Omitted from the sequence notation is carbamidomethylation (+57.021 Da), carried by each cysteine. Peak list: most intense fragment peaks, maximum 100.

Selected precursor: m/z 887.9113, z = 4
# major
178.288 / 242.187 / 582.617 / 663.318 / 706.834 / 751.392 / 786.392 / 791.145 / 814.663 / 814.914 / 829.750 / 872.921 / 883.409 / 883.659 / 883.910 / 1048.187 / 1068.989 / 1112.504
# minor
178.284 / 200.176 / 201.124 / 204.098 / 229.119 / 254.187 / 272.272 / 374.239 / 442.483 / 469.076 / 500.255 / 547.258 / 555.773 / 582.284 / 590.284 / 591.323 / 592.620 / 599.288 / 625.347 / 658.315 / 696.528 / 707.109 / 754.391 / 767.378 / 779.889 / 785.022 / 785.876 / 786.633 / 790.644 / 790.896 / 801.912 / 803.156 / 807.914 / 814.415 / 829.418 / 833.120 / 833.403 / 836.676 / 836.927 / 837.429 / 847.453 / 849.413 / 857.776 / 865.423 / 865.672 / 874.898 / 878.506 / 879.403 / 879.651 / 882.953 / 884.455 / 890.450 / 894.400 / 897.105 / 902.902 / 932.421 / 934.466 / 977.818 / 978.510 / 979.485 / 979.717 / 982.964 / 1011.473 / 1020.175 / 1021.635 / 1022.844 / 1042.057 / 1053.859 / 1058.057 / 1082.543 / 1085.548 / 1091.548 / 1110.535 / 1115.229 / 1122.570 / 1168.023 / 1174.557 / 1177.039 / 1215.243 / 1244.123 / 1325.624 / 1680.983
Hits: {"LFNHLENNQSQSN(deam)GGYPPYNVELVDENHYR": "90%"}
Modified residues: deamidation on N13
Matched intensity: 37%
Cleavages seen: 12 of 29
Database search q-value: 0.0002
Protein match: Small heat shock protein IbpA (ibpA, P0C055)
Species: Escherichia coli
Ion assignments: 547.26: b9-NH3^2 | 555.77: b9^2 | 582.28: y14^3 | 582.62: y14^3 iso1 | 590.28: b10-H2O^2 | 599.29: b10^2 | 625.35: b5 | 663.32: b11^2 | 706.83: b12^2 | 754.39: b6 | 872.92: y14^2 | 883.41: precursor-H2O^4 | 883.66: precursor-NH3^4 | 883.91: precursor-NH3^4 iso1 | 894.40: y23^3 | 902.90: b16^2 | 932.42: y7 | 982.96: y16^2 | 1011.47: y17^2 | 1068.99: y18^2 | 1082.54: a9 | 1110.54: b9 | 1112.50: y19^2 | 1168.02: y20-NH3^2 | 1174.56: y9 | 1325.62: b11

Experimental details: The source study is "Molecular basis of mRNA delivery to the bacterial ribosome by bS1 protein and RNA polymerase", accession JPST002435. Species sampled: Escherichia coli. Recorded for this sample: fraction: peptide SEC fraction 6. The peptides come from proteins digested with trypsin. Mass spectrometer Orbitrap Fusion Lumos, fragmentation HCD.